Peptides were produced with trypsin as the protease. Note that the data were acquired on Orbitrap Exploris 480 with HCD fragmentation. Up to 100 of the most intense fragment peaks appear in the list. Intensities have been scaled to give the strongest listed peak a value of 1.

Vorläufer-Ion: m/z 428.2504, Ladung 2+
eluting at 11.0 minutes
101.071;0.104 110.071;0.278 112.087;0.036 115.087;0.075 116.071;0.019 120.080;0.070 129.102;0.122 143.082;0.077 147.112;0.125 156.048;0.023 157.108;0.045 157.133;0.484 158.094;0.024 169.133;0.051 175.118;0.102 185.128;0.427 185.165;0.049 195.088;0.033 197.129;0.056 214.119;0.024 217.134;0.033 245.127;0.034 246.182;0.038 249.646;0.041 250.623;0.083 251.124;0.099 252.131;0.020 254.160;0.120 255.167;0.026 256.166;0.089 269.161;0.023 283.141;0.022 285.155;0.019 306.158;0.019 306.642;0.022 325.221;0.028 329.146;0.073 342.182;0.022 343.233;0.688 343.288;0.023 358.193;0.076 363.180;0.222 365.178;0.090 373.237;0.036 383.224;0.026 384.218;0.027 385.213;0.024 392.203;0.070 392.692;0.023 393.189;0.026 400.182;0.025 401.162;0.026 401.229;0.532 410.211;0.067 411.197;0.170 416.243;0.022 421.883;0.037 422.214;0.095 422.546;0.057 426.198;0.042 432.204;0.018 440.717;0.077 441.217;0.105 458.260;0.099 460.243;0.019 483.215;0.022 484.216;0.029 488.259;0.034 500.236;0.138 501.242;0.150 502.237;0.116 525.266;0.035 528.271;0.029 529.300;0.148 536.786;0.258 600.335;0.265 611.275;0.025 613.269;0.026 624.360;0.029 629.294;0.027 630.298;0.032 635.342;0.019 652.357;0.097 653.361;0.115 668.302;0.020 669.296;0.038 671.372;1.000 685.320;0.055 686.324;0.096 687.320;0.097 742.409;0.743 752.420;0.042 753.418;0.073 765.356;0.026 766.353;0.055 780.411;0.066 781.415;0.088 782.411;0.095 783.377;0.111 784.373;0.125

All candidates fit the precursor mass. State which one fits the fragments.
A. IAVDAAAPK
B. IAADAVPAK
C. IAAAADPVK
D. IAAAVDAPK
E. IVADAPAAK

Candidate C. b and y ions that find a matching peak: 4 for A, 6 for B, 10 for C, 7 for D and 2 for E.

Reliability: confident
Interpreted peaks:
mz,ion
115.087,int(AA-CO)
129.102,y1-H2O
143.082,int(AA)
147.112,y1
157.133,a2
169.133,int(PV-CO)
185.128,b2
197.129,int(PV)
214.119,int(AAA)
246.182,y2
256.166,b3
285.155,int(AAAA)
325.221,y3-H2O
329.146,int(AAAD)
343.233,y3
458.260,y4
529.300,y5
600.335,y6
653.361,y7-H2O
671.372,y7
742.409,y8
Probably mixed in: RPFPPGQHGMR/3 at m/z 427.22, with y1 175.118, b2 254.160, y2 306.158, y3 363.180, b3 401.229, y4 500.236, b6 652.357, y6 685.320, b7 780.411